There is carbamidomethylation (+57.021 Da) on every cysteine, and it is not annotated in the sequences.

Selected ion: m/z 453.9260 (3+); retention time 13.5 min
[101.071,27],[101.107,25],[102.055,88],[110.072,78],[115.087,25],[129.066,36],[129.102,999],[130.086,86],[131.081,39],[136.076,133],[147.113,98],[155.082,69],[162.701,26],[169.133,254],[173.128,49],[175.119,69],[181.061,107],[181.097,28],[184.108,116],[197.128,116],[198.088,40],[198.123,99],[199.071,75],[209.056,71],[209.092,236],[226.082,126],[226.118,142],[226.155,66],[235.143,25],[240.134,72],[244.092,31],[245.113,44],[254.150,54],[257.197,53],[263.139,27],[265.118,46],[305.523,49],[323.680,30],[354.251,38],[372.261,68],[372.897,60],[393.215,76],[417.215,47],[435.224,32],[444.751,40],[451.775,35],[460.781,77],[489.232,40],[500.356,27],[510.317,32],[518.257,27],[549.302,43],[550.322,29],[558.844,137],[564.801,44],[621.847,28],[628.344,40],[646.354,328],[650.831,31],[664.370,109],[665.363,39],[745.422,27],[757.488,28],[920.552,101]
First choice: ENPVYEKKPKK, confident, 99%
Molecular formula: C62H102N16O18
Calculated mass: 1358.7558 Da
Precursor error: +0.3 ppm
Bonds covered: 7 of 10
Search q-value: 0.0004
From protein: Large ribosomal subunit protein uL18 (RPL5, P46777)
Location: 249-259
Organism: Homo sapiens
Residues whose order the peaks leave open: E1-N2, E6-K7, P9-K10
Assignments: 147.113 -> y1+ | 372.261 -> y3+ | 500.356 -> y4+ | 757.488 -> y6+ | 920.552 -> y7+ | 460.781 -> y7++ | 510.317 -> y8++ | 558.844 -> y9++ | 372.897 -> y9+++ | 244.092 -> b2+ | 129.102 -> y1-H2O+ | 130.086 -> y1-NH3+ | 257.197 -> y2-H2O+ | 354.251 -> y3-H2O+ | 451.775 -> y7-H2O++ | 226.082 -> b2-H2O+ | 102.055 -> a1+ | 489.232 -> internal-PVYE | 549.302 -> internal-YEKK | 745.422 -> internal-PVYEKK | 101.107 -> immonium K | 136.076 -> immonium Y

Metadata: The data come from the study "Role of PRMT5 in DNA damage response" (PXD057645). Species sampled: Homo sapiens. The digest was prepared with trypsin. Data were collected with HCD fragmentation on Orbitrap Exploris 240.